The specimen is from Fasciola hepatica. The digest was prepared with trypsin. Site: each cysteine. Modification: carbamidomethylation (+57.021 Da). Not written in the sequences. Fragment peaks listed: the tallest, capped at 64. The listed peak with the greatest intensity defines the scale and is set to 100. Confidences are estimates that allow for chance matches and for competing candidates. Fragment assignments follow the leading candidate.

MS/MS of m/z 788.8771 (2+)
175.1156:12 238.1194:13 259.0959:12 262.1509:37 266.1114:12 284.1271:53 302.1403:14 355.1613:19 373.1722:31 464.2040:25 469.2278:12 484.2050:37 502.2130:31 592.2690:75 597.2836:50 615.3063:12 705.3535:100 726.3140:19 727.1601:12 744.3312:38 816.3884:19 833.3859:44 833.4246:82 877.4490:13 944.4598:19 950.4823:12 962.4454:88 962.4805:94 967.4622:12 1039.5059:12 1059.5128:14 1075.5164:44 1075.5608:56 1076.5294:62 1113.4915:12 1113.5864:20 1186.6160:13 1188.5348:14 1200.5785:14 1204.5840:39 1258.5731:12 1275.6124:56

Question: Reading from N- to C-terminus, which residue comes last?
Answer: Arginine, i.e. R.

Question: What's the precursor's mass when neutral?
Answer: 1575.740 Da, found by subtracting 1.00728 from the m/z and multiplying the difference by 2.

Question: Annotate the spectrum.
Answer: 175.1156 -> y1, 262.1509 -> y2, 284.1271 -> b3-H2O, 302.1403 -> b3, 355.1613 -> b4-H2O, 373.1722 -> b4, 464.2040 -> y4, 484.2050 -> b5-H2O, 502.2130 -> b5, 592.2690 -> y5, 597.2836 -> b6-H2O, 615.3063 -> b6, 705.3535 -> y6, 744.3312 -> b7, 816.3884 -> y7-NH3, 833.4246 -> y7, 944.4598 -> y8-H2O, 962.4454 -> y8, 967.4622 -> b9-H2O, 1075.5164 -> y9, 1200.5785 -> b11, 1204.5840 -> y10, 1258.5731 -> y11-NH3, 1275.6124 -> y11

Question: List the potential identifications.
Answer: ETAAEIEQLQSDSR - near certain, 99%

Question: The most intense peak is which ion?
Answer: The annotation at m/z 705.3535 is y6, which stands for the last 6 residues (LQSDSR), charge 1+.

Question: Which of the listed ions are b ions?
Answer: b3, b4, b5, b6, b7 and b11.